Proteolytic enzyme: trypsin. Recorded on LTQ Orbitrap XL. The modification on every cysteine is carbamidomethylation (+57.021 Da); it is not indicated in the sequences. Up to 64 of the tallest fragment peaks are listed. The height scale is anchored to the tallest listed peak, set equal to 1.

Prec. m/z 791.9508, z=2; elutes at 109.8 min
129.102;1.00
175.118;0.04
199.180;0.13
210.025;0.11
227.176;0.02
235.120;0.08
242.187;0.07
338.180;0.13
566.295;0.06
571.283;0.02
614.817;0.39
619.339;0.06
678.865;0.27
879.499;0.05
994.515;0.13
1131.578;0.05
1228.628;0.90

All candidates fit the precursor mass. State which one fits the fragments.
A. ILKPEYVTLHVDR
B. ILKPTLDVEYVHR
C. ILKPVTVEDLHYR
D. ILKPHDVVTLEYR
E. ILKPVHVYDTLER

ILKPHDVVTLEYR, option D. Matched b and y ions per candidate: 7 for A, 7 for B, 8 for C, 10 for D and 7 for E.

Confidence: 0.99
Peaks accounted for:
* 175.118 = y1
* 338.180 = y2
* 879.499 = y7
* 994.515 = y8
* 1131.578 = y9
* 566.295 = y9++
* 1228.628 = y10
* 614.817 = y10++
* 678.865 = y11++
* 227.176 = b2
* 199.180 = a2
* 235.120 = internal PH
* 242.187 = internal LK